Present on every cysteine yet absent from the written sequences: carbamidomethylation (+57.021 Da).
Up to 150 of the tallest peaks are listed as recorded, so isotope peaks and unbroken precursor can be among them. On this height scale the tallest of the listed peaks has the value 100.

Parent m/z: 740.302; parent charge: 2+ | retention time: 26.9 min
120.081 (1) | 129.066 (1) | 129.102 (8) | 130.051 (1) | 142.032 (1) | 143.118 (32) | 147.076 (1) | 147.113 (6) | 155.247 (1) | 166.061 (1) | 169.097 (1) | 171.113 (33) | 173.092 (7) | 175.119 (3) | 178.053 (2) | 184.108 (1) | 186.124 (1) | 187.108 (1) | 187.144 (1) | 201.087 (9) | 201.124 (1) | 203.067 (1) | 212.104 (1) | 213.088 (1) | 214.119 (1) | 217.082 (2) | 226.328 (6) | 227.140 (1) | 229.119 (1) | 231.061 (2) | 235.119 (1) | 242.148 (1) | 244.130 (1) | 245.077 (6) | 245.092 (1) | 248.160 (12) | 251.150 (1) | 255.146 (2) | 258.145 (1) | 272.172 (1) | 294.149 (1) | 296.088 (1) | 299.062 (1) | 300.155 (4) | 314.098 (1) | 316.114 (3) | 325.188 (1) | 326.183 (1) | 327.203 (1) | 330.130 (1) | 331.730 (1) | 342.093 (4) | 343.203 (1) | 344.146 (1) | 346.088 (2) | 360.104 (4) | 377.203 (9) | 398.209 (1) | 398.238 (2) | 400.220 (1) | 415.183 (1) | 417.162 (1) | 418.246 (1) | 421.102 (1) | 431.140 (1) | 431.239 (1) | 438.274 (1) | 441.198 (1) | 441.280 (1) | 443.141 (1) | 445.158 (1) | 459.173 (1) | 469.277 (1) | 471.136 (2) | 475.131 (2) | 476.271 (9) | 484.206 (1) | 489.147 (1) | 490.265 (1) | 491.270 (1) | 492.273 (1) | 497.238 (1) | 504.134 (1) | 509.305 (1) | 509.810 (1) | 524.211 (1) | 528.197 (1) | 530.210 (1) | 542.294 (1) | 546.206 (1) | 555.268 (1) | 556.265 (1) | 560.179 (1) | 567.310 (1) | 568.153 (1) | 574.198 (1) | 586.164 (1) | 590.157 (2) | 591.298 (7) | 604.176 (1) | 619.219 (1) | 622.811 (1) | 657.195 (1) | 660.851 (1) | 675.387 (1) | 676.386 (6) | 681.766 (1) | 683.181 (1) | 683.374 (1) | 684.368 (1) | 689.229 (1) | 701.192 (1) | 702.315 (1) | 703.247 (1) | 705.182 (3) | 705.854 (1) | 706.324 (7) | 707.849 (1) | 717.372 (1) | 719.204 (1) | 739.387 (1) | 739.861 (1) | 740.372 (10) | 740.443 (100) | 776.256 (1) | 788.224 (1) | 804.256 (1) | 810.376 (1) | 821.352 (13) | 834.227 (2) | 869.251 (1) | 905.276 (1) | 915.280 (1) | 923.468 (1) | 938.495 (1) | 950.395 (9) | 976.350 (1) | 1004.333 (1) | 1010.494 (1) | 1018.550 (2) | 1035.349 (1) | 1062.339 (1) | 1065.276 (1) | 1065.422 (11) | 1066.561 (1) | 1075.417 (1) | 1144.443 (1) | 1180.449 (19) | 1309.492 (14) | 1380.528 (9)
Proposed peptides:
* VAEDDEDDDVETK, 99%
Chemical formula: C58H90N14O31
Calculated monoisotopic mass: 1478.5896 Da
Intensity explained: 56%
Backbone bonds with an ion: 12 of 12
Order not shown by the fragments: none
Ions assigned: 129.102: y1-H2O | 143.118: a2 | 147.113: y1 | 171.113: b2 | 173.092: int AE-CO | 201.087: int AE | 201.124: int VE-CO | 203.067: int DD-CO | 217.082: int ED-CO | 229.119: int VE | 231.061: int DD | 245.077: int ED | 248.160: y2 | 300.155: b3 | 316.114: int AED | 330.130: int DDV | 342.093: int EDD-H2O | 344.146: int DVE | 346.088: int DDD | 360.104: int EDD | 377.203: y3 | 415.183: b4 | 431.140: int AEDD | 445.158: int DDDV | 459.173: int DDVE | 475.131: int DDED | 476.271: y4 | 489.147: int EDDE | 524.211: y9-H2O²⁺ | 530.210: b5 | 591.298: y5 | 681.766: y12-H2O²⁺ | 706.324: y6 | 821.352: y7 | 950.395: y8 | 1004.333: b9 | 1065.422: y9 | 1180.449: y10 | 1309.492: y11 | 1380.528: y12

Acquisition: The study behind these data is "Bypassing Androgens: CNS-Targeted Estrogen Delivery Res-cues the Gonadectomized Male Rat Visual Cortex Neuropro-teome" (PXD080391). Sampled organism(s): Rattus norvegicus. Experimental condition: strain: Brown Norway; material: visual cortex; treatment: orchiectomy. The protein sample was treated with trypsin for digestion. The data come from Orbitrap Exploris 480.